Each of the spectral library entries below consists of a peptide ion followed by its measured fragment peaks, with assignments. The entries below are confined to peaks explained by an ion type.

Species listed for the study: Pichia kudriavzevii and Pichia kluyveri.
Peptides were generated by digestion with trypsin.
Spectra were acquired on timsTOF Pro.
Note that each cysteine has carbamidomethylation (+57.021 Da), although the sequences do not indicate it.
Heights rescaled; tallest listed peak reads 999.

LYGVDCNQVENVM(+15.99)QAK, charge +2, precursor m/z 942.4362
329.183 = 104 (y3-17)
334.172 = 108 (b3)
433.245 = 230 (b4)
493.244 = 609 (y4)
548.270 = 108 (b5)
592.305 = 146 (y5)
690.289 = 118 (b6-18)
706.346 = 438 (y6)
795.854 = 75 (y14-17^2)
804.366 = 558 (y14^2)
822.337 = 51 (b7)
835.403 = 999 (y7)
870.466 = 56 (y8-64)
885.906 = 246 (y15^2)
910.432 = 470 (p-64^2)
933.382 = 68 (b8-17)
933.923 = 230 (p-17^2)
934.462 = 655 (y8)
950.396 = 98 (b8)
1031.442 = 74 (b9-18)
1049.457 = 100 (b9)
1062.524 = 118 (y9)
1178.522 = 83 (b10)
1292.557 = 133 (b11)
1336.607 = 57 (y11)
1387.620 = 80 (y12-64)
Confidence: very high